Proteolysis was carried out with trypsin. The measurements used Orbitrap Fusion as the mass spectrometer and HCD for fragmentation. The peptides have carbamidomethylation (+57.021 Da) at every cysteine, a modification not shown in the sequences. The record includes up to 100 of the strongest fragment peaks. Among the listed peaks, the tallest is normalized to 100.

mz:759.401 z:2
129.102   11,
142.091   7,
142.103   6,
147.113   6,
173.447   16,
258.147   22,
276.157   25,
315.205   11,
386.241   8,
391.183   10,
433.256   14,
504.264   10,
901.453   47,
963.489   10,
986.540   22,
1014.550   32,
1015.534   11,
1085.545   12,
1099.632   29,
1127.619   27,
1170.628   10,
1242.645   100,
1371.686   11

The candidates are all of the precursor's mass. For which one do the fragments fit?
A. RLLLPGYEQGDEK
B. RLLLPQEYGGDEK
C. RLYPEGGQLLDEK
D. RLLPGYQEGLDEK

(C)

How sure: 99%
Peaks accounted for: y1 at 147.113, y2 at 276.157, y3 at 391.183, y4 at 504.264, y10 at 1085.545, b3 at 433.256, b8 at 901.453, b9 at 1014.550, b10 at 1127.619, b11 at 1242.645, b12 at 1371.686, y1-H2O at 129.102, y2-H2O at 258.147, a9 at 986.540, a10 at 1099.632